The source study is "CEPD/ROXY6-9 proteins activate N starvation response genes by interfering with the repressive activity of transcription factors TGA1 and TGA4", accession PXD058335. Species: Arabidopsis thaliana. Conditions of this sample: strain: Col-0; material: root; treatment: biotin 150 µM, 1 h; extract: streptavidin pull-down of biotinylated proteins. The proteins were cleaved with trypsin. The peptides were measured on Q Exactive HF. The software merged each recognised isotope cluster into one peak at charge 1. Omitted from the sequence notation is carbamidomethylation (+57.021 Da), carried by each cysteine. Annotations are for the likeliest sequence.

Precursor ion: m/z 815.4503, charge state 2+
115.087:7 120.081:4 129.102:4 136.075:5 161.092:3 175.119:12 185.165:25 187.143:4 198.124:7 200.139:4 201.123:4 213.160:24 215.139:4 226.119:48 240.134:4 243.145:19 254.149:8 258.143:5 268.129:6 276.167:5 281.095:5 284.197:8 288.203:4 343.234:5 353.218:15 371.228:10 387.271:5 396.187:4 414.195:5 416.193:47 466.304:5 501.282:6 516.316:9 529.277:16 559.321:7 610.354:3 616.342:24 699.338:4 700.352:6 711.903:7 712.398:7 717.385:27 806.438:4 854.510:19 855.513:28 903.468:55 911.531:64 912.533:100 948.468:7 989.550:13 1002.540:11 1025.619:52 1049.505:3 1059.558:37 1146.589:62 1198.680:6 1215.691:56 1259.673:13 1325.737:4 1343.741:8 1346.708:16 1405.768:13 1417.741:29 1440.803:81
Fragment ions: y1 = 175.119 | y2 = 276.167 | y5 = 559.321 | y6 = 616.342 | y7 = 717.385 | y8 = 903.468 | y9 = 1002.540 | y10 = 1059.558 | y11 = 1146.589 | y12 = 1259.673 | y13 = 1346.708 | y14 = 1417.741 | b2 = 213.160 | b3 = 284.197 | b4 = 371.228 | b4-H2O = 353.218 | b5-H2O = 466.304 | b7-H2O = 610.354 | a2 = 185.165 | a4 = 343.234 | VAS-H2O internal = 240.134 | VAS internal = 258.143
Candidate: IVASLSGVWTGPSVTR (99%)
Modified residues: none; Molecular formula: C73H120N20O22; Theoretical neutral mass: 1628.8886 Da; Precursor mass error: -1.6 ppm; Explained intensity: 36%; Bonds covered: 12 of 15; Precursor neutral mass: 1628.886 Da; Order not shown by the fragments: I1-V2, P12-V14